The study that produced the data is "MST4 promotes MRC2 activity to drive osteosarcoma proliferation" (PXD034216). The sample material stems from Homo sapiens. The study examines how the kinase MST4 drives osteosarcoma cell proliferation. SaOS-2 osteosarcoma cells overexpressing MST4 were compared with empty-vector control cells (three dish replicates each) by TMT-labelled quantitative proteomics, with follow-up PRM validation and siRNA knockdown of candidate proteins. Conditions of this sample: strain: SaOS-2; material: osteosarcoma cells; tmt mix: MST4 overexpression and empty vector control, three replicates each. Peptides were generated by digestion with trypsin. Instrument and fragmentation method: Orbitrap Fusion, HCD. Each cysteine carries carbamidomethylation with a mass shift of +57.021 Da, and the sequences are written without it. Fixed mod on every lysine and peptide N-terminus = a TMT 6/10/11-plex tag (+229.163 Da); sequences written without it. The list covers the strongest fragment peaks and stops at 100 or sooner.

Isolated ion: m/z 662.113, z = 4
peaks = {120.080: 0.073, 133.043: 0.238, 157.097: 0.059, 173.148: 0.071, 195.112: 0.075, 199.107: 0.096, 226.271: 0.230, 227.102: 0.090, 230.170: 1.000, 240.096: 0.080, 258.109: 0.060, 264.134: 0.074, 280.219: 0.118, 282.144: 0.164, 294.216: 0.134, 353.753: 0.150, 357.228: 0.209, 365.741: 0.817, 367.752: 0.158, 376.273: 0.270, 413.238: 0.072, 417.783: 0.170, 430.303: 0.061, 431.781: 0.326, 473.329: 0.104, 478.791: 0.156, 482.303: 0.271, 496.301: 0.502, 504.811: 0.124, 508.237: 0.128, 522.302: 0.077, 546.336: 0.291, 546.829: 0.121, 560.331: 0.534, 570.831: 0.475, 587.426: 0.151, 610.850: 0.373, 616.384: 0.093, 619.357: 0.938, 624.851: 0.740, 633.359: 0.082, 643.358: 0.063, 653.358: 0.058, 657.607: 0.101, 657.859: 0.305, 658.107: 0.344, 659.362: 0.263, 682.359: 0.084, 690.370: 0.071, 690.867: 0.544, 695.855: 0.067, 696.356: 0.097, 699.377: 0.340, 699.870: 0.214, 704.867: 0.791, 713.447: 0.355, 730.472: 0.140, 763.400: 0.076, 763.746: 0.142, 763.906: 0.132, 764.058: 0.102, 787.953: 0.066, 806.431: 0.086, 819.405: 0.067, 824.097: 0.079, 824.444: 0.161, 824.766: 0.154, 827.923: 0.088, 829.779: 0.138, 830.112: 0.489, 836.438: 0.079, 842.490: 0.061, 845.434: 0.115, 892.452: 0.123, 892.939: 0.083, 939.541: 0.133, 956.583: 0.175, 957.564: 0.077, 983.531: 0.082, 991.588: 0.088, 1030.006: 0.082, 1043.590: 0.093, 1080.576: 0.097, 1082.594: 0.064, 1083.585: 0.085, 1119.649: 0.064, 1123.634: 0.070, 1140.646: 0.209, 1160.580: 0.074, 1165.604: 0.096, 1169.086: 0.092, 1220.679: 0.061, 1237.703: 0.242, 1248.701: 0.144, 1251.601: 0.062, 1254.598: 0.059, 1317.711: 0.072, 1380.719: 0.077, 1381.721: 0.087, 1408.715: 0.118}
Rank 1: KFQEQECPPSPEPTRK
Assignment confidence: secure, 99%
Calculated monoisotopic mass: 2644.4252 Da
Explained intensity: 73%
Bond coverage: 12 of 15
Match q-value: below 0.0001
Protein match: Ras-related protein R-Ras2 (RRAS2, P62070)
Location: 177-192
Order not shown by the fragments: P11-E12, P13-R15
Matched peaks:
120.080,F immonium
133.043,C(cam) immonium
195.112,internal PP
199.107,internal PT
227.102,internal PE
230.170,whole tag
240.096,internal QE-H2O
258.109,internal QE
264.134,internal PPS-H2O
282.144,internal PPS
294.216,b1 2+
357.228,y4-NH3 2+
365.741,y4 2+
367.752,b2 2+
376.273,y1
413.238,y9 3+
431.781,b3 2+
478.791,y6 2+
496.301,b4 2+
508.237,internal PPSPE
522.302,y7 2+
560.331,b5 2+
570.831,y8 2+
587.426,b1
610.850,y9-NH3 2+
619.357,y9 2+
624.851,b6 2+
657.607,parent-H2O 4+
657.859,parent-NH3 4+
658.107,parent-NH3 4+ isotope
690.370,y10-H2O 2+
690.867,y10-NH3 2+
695.855,b7-H2O 2+
696.356,b7-NH3 2+
699.377,y10 2+
704.867,b7 2+
713.447,y4-NH3
730.472,y4
763.906,y11 2+
819.405,y12-NH3 2+
827.923,y12 2+
836.438,b10-H2O 2+
842.490,y5-NH3
845.434,b10 2+
892.452,y13 2+
939.541,y6-NH3
956.583,y6
991.588,b4
1030.006,y15 2+
1043.590,y7
1119.649,b5
1123.634,y8-NH3
1140.646,y8
1220.679,y9-NH3
1237.703,y9
1248.701,b6
1380.719,y10-NH3
1381.721,y10-NH3 isotope
1408.715,b7